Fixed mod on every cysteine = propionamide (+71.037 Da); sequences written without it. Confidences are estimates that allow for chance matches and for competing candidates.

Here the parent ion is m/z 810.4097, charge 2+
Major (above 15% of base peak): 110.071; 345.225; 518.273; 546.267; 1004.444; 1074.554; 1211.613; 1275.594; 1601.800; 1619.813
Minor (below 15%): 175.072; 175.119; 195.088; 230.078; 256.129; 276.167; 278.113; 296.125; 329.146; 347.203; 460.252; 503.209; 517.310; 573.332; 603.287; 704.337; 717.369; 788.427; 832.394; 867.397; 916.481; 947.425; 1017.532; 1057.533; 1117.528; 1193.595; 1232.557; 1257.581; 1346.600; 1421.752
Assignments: b5 at 603.287, b6 at 704.337, b7 at 832.394, b8 at 947.425
Assignment: EVVCTTQN[Deamidated]TPTVKK
How sure: 0.25
Other candidates: none found
Measured neutral mass: 1618.805 Da

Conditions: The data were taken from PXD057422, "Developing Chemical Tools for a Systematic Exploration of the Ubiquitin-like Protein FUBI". The biological material was derived from Homo sapiens. Sample conditions: strain: HEK293T; material: cell lysate pulldown; extract: neutravidin affinity pulldown. The protease used was trypsin. Measurements were performed with Orbitrap Exploris 480 as the instrument. Charge deconvolution was applied to those fragments whose charge was readable.